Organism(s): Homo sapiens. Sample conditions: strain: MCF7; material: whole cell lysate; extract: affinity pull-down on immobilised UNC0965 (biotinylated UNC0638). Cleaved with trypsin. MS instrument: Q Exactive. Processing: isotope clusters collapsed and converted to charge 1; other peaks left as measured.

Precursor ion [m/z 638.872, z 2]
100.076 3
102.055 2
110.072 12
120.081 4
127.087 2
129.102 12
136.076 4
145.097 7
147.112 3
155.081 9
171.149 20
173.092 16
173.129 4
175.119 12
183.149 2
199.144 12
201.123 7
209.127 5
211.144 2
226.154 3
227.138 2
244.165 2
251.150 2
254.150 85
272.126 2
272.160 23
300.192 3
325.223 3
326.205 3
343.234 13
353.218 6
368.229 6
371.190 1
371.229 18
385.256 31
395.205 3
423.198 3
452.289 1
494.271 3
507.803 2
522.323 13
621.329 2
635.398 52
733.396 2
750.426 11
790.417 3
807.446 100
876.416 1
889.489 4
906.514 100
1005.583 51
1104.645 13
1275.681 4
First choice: ATVVVGDLHPLR
Confidence: very strong, 99%
Next best: n/a
Mods: none
Elemental formula: C57H97N17O16
Matched intensity: 90%
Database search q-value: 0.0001
Residues the ladder does not order: A1-T2, L8-H9, P10-L11
Peak assignments: 110.072 (immonium H), 145.097 (a_2), 155.081 (b_2-H2O), 171.149 (internal VV-CO), 173.092 (b_2), 173.129 (internal TV-CO), 175.119 (y_1), 183.149 (internal PL-CO), 199.144 (internal VV), 201.123 (internal TV), 211.144 (internal PL), 244.165 (a_3), 251.150 (internal LH), 254.150 (b_3-H2O), 272.126 (internal VGD), 272.160 (b_3), 300.192 (internal TVV), 343.234 (a_4), 353.218 (b_4-H2O), 368.229 (y_3-NH3), 371.190 (internal VVGD), 371.229 (b_4), 385.256 (y_3), 423.198 (internal GDLH), 452.289 (b_5-H2O), 635.398 (y_5), 733.396 (y_6-NH3), 750.426 (y_6), 790.417 (y_7-NH3), 807.446 (y_7), 889.489 (y_8-NH3), 906.514 (y_8), 1005.583 (y_9), 1104.645 (y_10)